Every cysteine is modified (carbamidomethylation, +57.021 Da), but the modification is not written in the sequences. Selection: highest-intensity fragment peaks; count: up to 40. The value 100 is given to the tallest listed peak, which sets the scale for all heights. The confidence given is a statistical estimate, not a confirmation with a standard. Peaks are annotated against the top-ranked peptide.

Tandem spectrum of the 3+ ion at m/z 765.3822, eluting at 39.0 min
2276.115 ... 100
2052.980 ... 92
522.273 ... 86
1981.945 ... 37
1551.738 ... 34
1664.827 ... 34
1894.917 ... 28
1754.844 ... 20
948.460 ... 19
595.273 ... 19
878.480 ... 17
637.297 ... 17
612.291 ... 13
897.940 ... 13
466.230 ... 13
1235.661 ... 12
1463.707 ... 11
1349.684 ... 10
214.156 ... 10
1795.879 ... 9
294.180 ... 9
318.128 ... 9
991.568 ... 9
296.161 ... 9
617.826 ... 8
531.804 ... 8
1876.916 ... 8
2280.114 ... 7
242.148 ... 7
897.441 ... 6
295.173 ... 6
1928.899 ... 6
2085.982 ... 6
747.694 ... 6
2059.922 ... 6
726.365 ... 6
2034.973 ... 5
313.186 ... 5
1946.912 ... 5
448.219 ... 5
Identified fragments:
| m/z | ion |
|---|---|
| 294.18 | y2 |
| 522.27 | y4 |
| 637.30 | y5 |
| 878.48 | y7 |
| 991.57 | y8 |
| 531.80 | y9++ |
| 617.83 | y11++ |
| 1349.68 | y12 |
| 1551.74 | y14 |
| 1664.83 | y15 |
| 897.44 | y16++ |
| 1894.92 | y17 |
| 1981.95 | y18 |
| 2052.98 | y19 |
| 242.15 | b2 |
| 313.19 | b3 |
| 1876.92 | y17-H2O |
| 2034.97 | y19-H2O |
| 295.17 | b3-H2O |
| 296.16 | b3-NH3 |
| 612.29 | b6-H2O |
| 726.37 | b7-NH3 |
| 1754.84 | b17-H2O |
| 214.16 | a2 |
| 318.13 | int(STE) |
| 897.94 | y16++ M+1 |
Putative peptide: QIASTELSDDGDALIKDPMFK [confident, 99%]
Chemical formula: C99H160N24O36S
Precursor mass error: +4.4 ppm
Intensity explained: 69%
Bonds covered: 14 of 20
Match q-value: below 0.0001
From protein: Acyl-CoA dehydrogenase (CCNA_01368, A0A0H3C7R5)
Protein positions: 268-288
Order taken from the database: Q1-I2, S8-D9, G11-D12, I15-K16, P18-M19, F20-K21

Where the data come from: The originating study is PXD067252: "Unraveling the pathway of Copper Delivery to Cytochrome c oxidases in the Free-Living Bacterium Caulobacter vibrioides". This sample is of Caulobacter vibrioides NA1000 origin. Digestion of the proteins employed trypsin. Note that the instrument was timsTOF Pro.